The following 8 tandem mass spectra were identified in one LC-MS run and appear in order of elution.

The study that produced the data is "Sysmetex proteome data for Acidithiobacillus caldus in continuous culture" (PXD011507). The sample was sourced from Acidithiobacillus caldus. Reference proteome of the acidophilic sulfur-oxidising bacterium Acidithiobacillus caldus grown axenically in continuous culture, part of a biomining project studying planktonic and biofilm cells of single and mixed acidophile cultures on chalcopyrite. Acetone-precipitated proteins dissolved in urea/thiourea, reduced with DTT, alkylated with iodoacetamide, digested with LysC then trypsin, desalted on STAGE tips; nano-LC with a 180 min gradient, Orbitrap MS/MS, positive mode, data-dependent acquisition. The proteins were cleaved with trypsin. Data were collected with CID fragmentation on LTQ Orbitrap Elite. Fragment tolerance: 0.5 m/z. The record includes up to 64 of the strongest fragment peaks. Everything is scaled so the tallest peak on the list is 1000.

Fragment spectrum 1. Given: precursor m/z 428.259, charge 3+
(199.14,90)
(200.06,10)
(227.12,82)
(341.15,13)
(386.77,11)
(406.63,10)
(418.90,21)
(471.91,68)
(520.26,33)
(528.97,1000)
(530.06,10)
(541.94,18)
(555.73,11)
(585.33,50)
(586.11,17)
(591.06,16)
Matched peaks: 471.91 [y8++]; 528.97 [y9++ +N]; 585.33 [y10++ +I]; 227.12 [b2+ +LI]; 199.14 [a2+]
What it could be:
#1 LINGLVQRVDR	fairly high
Mods: none
Monoisotopic mass: 1281.7517 Da
Precursor neutral mass: 1281.755 Da

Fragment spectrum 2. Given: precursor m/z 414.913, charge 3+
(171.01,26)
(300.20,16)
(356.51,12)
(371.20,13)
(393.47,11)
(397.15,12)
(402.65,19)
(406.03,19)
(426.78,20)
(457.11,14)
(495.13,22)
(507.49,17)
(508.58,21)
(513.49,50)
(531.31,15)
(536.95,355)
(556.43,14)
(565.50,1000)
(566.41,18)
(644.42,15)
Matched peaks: 508.58 [y9++]; 536.95 [y10++ +G]; 565.50 [y11++ +G]; 171.01 [b2+ +IG]; 513.49 [y5-H2O+]
What it could be:
#1 IGGYAHIATLVK	high
Mods: none
Monoisotopic mass: 1241.7132 Da
Precursor neutral mass: 1241.717 Da

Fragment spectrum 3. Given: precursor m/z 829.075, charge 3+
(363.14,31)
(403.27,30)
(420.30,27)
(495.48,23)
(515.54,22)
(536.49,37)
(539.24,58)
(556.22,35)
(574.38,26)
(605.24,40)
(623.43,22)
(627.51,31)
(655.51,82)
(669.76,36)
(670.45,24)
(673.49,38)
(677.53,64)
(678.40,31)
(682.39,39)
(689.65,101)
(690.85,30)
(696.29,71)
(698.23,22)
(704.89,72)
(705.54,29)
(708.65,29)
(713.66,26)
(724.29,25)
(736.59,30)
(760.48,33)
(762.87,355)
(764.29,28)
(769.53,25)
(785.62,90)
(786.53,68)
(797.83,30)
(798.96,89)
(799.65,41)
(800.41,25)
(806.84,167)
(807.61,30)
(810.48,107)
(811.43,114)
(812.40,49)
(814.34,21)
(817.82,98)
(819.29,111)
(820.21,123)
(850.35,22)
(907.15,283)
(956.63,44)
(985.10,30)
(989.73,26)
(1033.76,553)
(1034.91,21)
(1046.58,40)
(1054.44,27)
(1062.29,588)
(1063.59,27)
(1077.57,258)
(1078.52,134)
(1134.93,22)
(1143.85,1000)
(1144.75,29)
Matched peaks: 760.48 [y8+]; 1077.57 [y11+ +PGY]; 907.15 [y17++]; 985.10 [y19++ +GV]; 1033.76 [y20++ +P]; 1062.29 [y21++ +G]; 1143.85 [y22++ +Y]; 762.87 [y22+++]; 363.14 [b3+ +AQY]; 420.30 [b4+ +G]; 673.49 [b7+ +PGV]; 655.51 [b12++]; 403.27 [b4-NH3+]; 689.65 [y20+++ or y7+]; 1078.52 [y11+ iso1]
What it could be:
#1 AQYGPGVIEEQHVPGYADEAGVAK	high
Mods: none
Monoisotopic mass: 2484.1921 Da
Precursor neutral mass: 2484.203 Da

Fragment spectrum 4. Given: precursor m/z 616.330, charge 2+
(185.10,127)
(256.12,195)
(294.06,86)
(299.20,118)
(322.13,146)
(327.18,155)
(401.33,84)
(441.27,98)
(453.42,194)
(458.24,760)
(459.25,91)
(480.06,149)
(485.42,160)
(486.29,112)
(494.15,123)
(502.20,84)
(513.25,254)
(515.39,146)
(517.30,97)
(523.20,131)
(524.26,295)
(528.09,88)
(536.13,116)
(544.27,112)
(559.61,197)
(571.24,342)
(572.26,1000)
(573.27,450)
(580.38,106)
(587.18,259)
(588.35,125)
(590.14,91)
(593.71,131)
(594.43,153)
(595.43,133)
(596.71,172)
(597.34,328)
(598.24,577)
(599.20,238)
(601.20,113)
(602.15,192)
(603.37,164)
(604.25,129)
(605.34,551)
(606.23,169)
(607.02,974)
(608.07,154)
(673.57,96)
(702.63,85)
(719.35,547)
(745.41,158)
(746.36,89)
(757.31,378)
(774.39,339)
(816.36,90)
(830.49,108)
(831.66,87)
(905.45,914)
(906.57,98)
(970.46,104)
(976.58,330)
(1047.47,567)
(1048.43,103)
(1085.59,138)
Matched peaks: 458.24 [y4+]; 605.34 [y5+ +F]; 719.35 [y6+ +N]; 905.45 [y7+ +W]; 453.42 [y7++]; 976.58 [y8+ +A]; 1047.47 [y9+ +A]; 524.26 [y9++]; 185.10 [b2+ +LA]; 256.12 [b3+ +A]; 327.18 [b4+ +A]; 513.25 [b5+ +W]; 774.39 [b7+ +NF]; 970.46 [b9+ +PV]; 1085.59 [b10+ +D]; 757.31 [b7-NH3+]; 299.20 [a4+]; 607.02 [parent-H2O++]; 459.25 [y4+ iso1]; 606.23 [y5+ iso1]; 906.57 [y7+ iso1]; 1048.43 [y9+ iso1]
What it could be:
#1 LAAAWNFPVDK	high
Mods: none
Monoisotopic mass: 1230.6397 Da
Protein's organism: Acidithiobacillus caldus
Precursor neutral mass: 1230.645 Da

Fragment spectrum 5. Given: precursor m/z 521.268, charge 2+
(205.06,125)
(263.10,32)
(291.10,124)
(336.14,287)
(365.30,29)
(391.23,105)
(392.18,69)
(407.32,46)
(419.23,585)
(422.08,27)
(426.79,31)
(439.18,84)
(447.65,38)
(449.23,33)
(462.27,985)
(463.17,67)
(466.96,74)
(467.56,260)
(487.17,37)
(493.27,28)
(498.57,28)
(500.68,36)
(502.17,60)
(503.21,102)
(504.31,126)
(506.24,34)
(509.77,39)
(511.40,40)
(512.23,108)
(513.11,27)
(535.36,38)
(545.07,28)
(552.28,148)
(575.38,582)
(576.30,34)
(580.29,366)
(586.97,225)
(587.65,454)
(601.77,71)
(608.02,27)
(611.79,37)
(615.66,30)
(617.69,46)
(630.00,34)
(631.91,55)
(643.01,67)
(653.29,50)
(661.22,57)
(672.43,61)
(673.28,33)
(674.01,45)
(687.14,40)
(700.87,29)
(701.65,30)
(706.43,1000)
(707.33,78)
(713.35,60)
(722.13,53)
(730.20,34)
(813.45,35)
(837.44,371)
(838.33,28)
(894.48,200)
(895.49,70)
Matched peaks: 365.30 [y3+ +AFK]; 462.27 [y4+ +P]; 575.38 [y5+ +I]; 706.43 [y6+ +M]; 837.44 [y7+ +M]; 419.23 [y7++]; 894.48 [y8+ +G]; 205.06 [b2+ +FG]; 336.14 [b3+ +M]; 580.29 [b5+ +MI]; 895.49 [b8+ +PAF]; 449.23 [b4-H2O+]; 439.18 [a4+]; 552.28 [a5+]; 512.23 [parent-H2O++]; 463.17 [y4+ iso1]; 576.30 [y5+ iso1]; 707.33 [y6+ iso1]; 838.33 [y7+ iso1]
What it could be:
#1 FGMMIPAFK	high
Mods: none
Monoisotopic mass: 1040.5187 Da
Protein's organism: Acidithiobacillus caldus
Precursor neutral mass: 1040.521 Da

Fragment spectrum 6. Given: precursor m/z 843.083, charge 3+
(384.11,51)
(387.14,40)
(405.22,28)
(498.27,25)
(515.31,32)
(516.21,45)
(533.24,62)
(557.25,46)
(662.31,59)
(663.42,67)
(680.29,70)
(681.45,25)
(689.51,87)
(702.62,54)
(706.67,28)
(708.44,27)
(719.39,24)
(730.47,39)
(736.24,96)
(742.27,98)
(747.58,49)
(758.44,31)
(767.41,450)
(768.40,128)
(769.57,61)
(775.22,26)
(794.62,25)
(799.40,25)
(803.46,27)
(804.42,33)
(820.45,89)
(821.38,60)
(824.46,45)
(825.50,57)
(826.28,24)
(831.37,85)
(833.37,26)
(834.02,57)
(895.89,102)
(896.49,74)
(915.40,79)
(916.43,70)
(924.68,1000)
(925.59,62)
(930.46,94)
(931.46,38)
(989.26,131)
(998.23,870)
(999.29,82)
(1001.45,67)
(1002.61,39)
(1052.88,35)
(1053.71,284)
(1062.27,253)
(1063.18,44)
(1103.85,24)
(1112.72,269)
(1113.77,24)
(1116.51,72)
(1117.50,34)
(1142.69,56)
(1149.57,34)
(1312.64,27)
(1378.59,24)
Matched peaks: 557.25 [y5+]; 767.41 [y7+ +PL]; 930.46 [y8+ +Y]; 1001.45 [y9+ +A]; 1116.51 [y10+ +D]; 1378.59 [y12+ +YV]; 895.89 [y16++]; 924.68 [y17++ +G]; 998.23 [y18++ +F]; 1062.27 [y19++ +Q]; 1112.72 [y20++ +T]; 742.27 [y20+++]; 405.22 [b4+]; 533.24 [b5+ +Q]; 680.29 [b6+ +F]; 1149.57 [b11+]; 1312.64 [b12+ +Y]; 799.40 [b15++ +VDA]; 1053.71 [y19-NH3++]; 387.14 [b4-H2O+]; 515.31 [b5-H2O+]; 516.21 [b5-NH3+]; 662.31 [b6-H2O+]; 719.39 [b7-H2O+]; 820.45 [b8-H2O+]; 989.26 [y18-H2O++ or y18-NH3++]; 681.45 [b6+ iso1]; 768.40 [y7+ iso1]; 931.46 [y8+ iso1]; 1002.61 [y9+ iso1]
What it could be:
#1 FGVTQFGTPVDYVDAYPLGHSTR	high
Mods: none
Monoisotopic mass: 2526.2179 Da
Protein's organism: Acidithiobacillus caldus
Precursor neutral mass: 2526.227 Da

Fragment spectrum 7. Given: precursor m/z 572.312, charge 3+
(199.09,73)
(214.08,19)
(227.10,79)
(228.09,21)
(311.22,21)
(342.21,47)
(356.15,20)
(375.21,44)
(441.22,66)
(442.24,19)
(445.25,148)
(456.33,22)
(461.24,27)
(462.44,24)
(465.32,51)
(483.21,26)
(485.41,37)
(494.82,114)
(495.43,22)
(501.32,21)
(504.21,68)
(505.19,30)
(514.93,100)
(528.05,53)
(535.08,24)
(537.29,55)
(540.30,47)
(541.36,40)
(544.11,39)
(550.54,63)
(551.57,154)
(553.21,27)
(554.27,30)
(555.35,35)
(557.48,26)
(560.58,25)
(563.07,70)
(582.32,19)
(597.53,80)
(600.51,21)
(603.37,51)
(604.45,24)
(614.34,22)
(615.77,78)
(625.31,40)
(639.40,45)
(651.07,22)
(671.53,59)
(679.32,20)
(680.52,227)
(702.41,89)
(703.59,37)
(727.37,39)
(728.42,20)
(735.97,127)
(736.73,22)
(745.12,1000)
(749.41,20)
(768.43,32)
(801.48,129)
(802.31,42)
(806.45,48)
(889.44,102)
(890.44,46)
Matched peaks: 679.32 [y5+]; 889.44 [y7+ +PL]; 445.25 [y7++]; 494.82 [y8++ +V]; 551.57 [y9++ +I]; 680.52 [y11++ +EE]; 745.12 [y12++ +E]; 801.48 [y13++ +L]; 227.10 [b2+ +LL]; 356.15 [b3+ +E]; 485.41 [b4+ +E]; 614.34 [b5+ +E]; 727.37 [b6+ +I]; 214.08 [y2-H2O+]; 735.97 [y12-H2O++]; 728.42 [b6+ iso1]; 890.44 [y7+ iso1]
What it could be:
#1 LLEEEIVPLFYHGR	high
Mods: none
Monoisotopic mass: 1713.9090 Da
Protein's organism: Acidithiobacillus caldus
Precursor neutral mass: 1713.914 Da

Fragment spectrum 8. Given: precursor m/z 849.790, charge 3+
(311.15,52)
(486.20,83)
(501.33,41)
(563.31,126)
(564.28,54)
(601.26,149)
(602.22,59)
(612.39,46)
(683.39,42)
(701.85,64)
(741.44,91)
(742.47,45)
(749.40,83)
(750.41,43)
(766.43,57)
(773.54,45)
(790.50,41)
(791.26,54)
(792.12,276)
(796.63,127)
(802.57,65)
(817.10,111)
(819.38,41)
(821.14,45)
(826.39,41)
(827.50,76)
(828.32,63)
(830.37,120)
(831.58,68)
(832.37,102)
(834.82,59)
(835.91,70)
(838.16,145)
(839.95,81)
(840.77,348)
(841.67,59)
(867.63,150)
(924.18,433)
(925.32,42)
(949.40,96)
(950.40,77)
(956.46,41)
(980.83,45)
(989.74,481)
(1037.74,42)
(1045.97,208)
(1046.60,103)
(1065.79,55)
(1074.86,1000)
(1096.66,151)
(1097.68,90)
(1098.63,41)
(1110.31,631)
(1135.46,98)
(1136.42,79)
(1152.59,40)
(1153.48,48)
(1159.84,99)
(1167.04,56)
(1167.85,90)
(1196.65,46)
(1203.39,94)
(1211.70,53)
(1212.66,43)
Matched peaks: 701.85 [y12++]; 766.43 [y13++ +E]; 817.10 [y14++ +T]; 867.63 [y15++ +T]; 924.18 [y16++ +I]; 989.74 [y17++ +M]; 1045.97 [y18++ +L]; 1074.86 [y19++ +G]; 1110.31 [y20++ +A]; 1159.84 [y21++ +V]; 1203.39 [y22++ +S]; 501.33 [y4-H2O+]; 311.15 [b4-H2O+]; 683.39 [b8-H2O+]; 796.63 [y22-H2O+++ or b9-H2O+]
What it could be:
#1 AASVAGLMITTEAMITELPKKEDK	fairly high
Mods: none
Monoisotopic mass: 2546.3336 Da
Protein's organism: Acidithiobacillus caldus
Precursor neutral mass: 2546.348 Da